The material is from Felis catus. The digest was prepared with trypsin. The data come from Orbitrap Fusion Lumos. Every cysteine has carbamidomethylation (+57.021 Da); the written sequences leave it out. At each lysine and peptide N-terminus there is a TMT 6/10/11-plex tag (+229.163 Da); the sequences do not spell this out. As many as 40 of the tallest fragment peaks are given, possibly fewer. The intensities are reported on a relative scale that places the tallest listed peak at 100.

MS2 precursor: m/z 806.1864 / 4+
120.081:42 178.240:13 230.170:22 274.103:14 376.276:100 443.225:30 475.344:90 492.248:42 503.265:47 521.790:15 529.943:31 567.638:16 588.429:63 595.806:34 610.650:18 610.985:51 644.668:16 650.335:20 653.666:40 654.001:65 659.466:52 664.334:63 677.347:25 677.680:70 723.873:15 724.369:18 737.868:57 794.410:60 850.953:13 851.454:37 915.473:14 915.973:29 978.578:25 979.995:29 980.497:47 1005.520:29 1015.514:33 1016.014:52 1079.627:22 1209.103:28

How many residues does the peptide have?
The peptide has 24 residues.

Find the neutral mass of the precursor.
Applying (m/z − 1.00728) × 4 yields 3220.716 Da.

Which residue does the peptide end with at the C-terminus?
K, that is, lysine.

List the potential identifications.
EVREFN(deam)GQHFILEEAITGDFALVK [95%]

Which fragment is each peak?
* 120.081 = F immonium
* 230.170 = cleaved tag
* 274.103 = int TGD
* 376.276 = y1
* 443.225 = b9^3+
* 475.344 = y2
* 492.248 = b10^3+
* 503.265 = b6^2+
* 529.943 = b11^3+
* 567.638 = b12^3+
* 588.429 = y3
* 595.806 = b8^2+
* 610.650 = b13^3+
* 653.666 = b14^3+
* 654.001 = b14^3+ 13C
* 659.466 = y4
* 664.334 = b9^2+
* 677.347 = b15^3+
* 737.868 = b10^2+
* 794.410 = b11^2+
* 850.953 = b12^2+
* 915.473 = b13^2+
* 915.973 = b13^2+ 13C
* 978.578 = y7
* 979.995 = b14^2+
* 980.497 = b14^2+ 13C
* 1005.520 = b6
* 1015.514 = b15^2+
* 1016.014 = b15^2+ 13C
* 1079.627 = y8

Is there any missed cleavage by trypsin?
Cleavage was missed after R3, for a total of 1.

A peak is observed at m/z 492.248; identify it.
Peak m/z 492.248 -> b10^3+: the first 10 residues (EVREFNGQHF), charge 3+.

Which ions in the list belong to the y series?
y1, y2, y3, y4, y7 and y8.

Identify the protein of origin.
Succinyl-CoA:3-ketoacid-coenzyme A transferase (OXCT1, A0ABI7Z1F6), residues 188 to 211.